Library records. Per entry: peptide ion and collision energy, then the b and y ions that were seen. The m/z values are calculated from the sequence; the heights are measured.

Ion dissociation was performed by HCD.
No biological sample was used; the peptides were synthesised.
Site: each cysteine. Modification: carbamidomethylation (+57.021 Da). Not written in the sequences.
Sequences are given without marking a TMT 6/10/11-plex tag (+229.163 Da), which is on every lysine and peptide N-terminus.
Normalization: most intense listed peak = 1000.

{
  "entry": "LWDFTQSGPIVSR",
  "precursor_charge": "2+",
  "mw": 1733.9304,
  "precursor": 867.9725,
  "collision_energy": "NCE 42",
  "productMz": [175.1190,262.1510,343.2543,361.2194,474.3035,529.3336,571.3562,628.3777,644.3605,715.4097,791.4290,843.4683,892.4766,944.5160,1020.5352,1091.5844,1107.5673,1164.5887,1206.6113,1374.7255,1392.6907,1560.8259],
  "int": [600,170,1000,120,10,160,110,150,700,110,180,60,120,70,50,270,40,90,70,10,70,20],
  "ann": ["y1","y2","b1","y3","y4","b2","y5","y6","b3","y7","b4","y8","b5","y9","b6","y10","b7","b8","y11","b10","y12","b12"]
}

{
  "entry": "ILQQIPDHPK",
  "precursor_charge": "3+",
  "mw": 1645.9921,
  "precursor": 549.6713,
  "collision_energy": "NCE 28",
  "productMz": [237.1679,305.6974,343.2543,363.2108,376.2757,411.7372,456.3383,468.2792,473.3285,532.3085,584.3969,587.8427,610.3874,652.8798,712.4555,725.4144,822.4671,825.5396,1037.6193],
  "int": [50,290,60,20,80,670,100,50,1000,10,220,270,140,40,470,40,400,310,120],
  "ann": ["y2^2","y3^2","b1","y4^2","y1","y5^2","b2","y6^2","y2","y7^2","b3","b8^2","y3","y9^2","b4","y4","y5","b5","b7"]
}

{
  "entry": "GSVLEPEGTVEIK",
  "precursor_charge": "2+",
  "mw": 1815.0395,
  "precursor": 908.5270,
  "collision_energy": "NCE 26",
  "productMz": [287.1917,374.2237,376.2757,473.2921,489.3598,586.3762,618.4024,715.4188,717.4708,875.5400,941.5141,1101.6353,1198.6517,1230.6779,1327.6943,1343.7620,1440.7783,1442.8303,1529.8624],
  "int": [30,70,290,200,220,240,130,1000,30,150,160,960,60,180,140,150,150,20,30],
  "ann": ["b1","b2","y1","b3","y2","b4","y3","b5","y4","y6","b7","y8","b10","y9","b11","y10","b12","y11","y12"]
}

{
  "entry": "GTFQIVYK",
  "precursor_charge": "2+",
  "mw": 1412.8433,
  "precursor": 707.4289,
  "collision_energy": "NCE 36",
  "productMz": [287.1917,376.2757,388.2393,535.3077,539.3391,638.4075,663.3663,751.4915,776.4504,875.5188,879.5501,1026.6185,1038.5822,1127.6663],
  "int": [180,500,290,280,680,570,1000,260,670,490,130,100,150,50],
  "ann": ["b1","y1","b2","b3","y2","y3","b4","y4","b5","b6","y5","y6","b7","y7"]
}